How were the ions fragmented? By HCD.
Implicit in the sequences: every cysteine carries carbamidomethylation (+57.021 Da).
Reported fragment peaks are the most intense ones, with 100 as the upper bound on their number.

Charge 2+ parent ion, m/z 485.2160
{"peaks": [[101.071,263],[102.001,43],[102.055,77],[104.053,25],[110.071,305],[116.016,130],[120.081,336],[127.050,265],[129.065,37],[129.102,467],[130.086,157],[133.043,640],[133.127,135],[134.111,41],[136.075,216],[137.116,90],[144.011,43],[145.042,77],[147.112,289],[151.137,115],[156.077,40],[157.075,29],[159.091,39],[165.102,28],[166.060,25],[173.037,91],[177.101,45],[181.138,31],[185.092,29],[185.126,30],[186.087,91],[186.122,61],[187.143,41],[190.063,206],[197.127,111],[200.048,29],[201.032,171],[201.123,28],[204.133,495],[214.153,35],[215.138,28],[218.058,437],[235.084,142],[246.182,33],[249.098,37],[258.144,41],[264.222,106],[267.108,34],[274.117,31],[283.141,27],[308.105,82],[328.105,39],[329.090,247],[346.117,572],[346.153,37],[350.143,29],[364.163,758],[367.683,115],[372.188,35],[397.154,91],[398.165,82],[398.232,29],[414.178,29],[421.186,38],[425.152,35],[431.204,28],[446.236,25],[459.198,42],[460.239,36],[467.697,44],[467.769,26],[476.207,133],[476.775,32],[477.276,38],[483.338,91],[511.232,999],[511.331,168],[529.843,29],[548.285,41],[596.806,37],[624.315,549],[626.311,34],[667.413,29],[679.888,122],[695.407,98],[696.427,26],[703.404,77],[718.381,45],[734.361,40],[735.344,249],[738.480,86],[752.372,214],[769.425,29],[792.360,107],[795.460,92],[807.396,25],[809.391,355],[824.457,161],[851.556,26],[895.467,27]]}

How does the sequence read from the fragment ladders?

A precursor at m/z 485.2160 with charge 2+ means a neutral mass of 968.417 Da.

The y series goes from the C-terminus, and its starting value is water plus a proton (19.018):
y1 147.112: +128.094 = K
y2 204.133: +57.021 = G
y3 364.163: +160.030 = C(+57.02)
y4 511.232: +147.069 = F
y5 624.315: +113.083 = L/I
y6 752.372: +128.057 = Q
y7 809.391: +57.019 = G
Gap from the last y ion to MH+: 160.03 = C(+57.02)

In the b series, reading runs from the N-terminus and begins at a proton (1.007):
b2 218.058: +217.051 = tentatively C(+57.02) + G, order unknown
b3 346.117: +128.059 = Q
b4 459.198: +113.081 = L/I

Answer: the peptide is CGQIFCGK, with calculated mass 968.421 Da. These steps cannot tell L from I.

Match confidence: 99%
Peak assignments:
mz,ion
147.112,y1
204.133,y2
364.163,y3
511.232,y4
624.315,y5
752.372,y6
809.391,y7
218.058,b2
346.117,b3
459.198,b4
129.102,y1-H2O
130.086,y1-NH3
186.122,y2-H2O
346.153,y3-H2O
735.344,y6-NH3
792.360,y7-NH3
200.048,b2-H2O
328.105,b3-H2O
329.090,b3-NH3
133.043,a1
190.063,a2
431.204,a4
476.207,prec-H2O++
186.087,GQ internal
308.105,FC internal
421.186,IFC internal
446.236,GQIF internal
101.071,Imm-Q
120.081,Imm-F